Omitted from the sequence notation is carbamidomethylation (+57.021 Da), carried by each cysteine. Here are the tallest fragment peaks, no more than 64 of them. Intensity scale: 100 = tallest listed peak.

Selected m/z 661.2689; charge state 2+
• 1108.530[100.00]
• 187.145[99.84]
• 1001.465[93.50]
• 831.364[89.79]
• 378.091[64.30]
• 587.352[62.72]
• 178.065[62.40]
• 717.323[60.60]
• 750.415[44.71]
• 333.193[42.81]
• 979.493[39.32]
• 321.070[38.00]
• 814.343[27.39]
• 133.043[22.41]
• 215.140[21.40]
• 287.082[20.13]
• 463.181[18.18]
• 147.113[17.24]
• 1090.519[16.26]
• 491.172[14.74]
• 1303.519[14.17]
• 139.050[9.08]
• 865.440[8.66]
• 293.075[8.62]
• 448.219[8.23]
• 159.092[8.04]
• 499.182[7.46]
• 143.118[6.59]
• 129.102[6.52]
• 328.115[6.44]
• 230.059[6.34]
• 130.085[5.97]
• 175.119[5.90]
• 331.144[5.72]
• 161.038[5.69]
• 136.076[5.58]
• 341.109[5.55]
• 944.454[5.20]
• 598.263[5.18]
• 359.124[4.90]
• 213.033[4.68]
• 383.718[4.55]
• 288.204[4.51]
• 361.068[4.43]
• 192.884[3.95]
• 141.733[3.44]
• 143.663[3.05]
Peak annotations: 147.113 -> y1, 333.193 -> y2, 448.219 -> y3, 717.323 -> y6, 831.364 -> y7, 944.454 -> y8, 1001.465 -> y9, 321.070 -> b2, 378.091 -> b3, 491.172 -> b4, 129.102 -> y1-H2O, 130.085 -> y1-NH3, 814.343 -> y7-NH3, 133.043 -> a1, 293.075 -> a2, 463.181 -> a4, 328.115 -> PDD internal, 331.144 -> CGI internal, 159.092 -> W immonium
Peptide matches:
#1 CCGINGPDDWK (99%)
Mods: only the fixed ones
Monoisotopic mass: 1320.5227 Da
Matched intensity: 48%
Cleavages seen: 7 of 10
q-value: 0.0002
Source protein: CD63 antigen-like (LOC113506669, A0A7E5WYP2)
Position in protein: 40-50
Organism: Trichoplusia ni
Observed mass: 1320.523 Da
Order taken from the database: G6-D8

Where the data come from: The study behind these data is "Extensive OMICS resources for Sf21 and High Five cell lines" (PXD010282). Species in the dataset: Spodoptera frugiperda and Trichoplusia ni. The sample: strain: High Five; material: cells; extract: tryptic peptides, high pH reversed-phase prefractionated; method: MaxQuant Andromeda peak list, HCD FTMS. Protease for the digest: trypsin. Fragment m/z values are singly charged equivalents where a charge could be assigned, and as recorded otherwise.